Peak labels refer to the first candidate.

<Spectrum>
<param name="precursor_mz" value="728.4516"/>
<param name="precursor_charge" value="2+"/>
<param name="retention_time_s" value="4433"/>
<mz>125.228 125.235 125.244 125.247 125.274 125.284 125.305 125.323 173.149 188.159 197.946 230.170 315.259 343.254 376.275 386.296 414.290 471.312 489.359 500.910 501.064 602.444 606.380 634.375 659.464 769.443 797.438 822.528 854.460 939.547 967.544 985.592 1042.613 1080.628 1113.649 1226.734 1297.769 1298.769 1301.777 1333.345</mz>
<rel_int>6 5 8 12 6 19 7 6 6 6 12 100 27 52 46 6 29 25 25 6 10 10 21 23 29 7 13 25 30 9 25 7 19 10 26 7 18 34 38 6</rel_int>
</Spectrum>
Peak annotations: 376.275: y1 +K[+229.1629], 489.359: y2 +L, 602.444: y3 +L, 659.464: y4 +G, 822.528: y5 +Y, 985.592: y6 +Y, 1042.613: y7 +G, 1113.649: y8 +A, 343.254: b1 +[+229.1629]-L, 414.290: b2 +A, 471.312: b3 +G, 634.375: b4 +Y, 797.438: b5 +Y, 854.460: b6 +G, 967.544: b7 +L, 1080.628: b8 +L, 315.259: a1, 386.296: a2, 606.380: a4, 769.443: a5, 939.547: a7, 230.170: whole tag
Potential peptides:
1) [+229.1629]-LAGYYGLLK[+229.1629] (99%)
Modified residues: a TMT 6/10/11-plex tag on the N-terminus and a TMT 6/10/11-plex tag on K9; Formula: C65[13C]8H116N12[15N]2O16; Calculated monoisotopic mass: 1454.8903 Da; Precursor mass error: -1.1 ppm; Matched intensity: 73%; Bond coverage: 8 of 8; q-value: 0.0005; Source protein: Glutathione S-transferase rho (LOC115535745, A0A8C5FGB4); Protein positions: 192-200; Taxon: Gadus morhua; Precursor neutral mass: 1454.889 Da; Residues whose order the peaks leave open: none

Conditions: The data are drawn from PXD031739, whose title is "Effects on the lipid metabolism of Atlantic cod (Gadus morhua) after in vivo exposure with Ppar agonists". organism=Gadus morhua. Conditions of this sample: material: liver. Enzymatic digestion was performed using trypsin. Acquired on Q Exactive with HCD.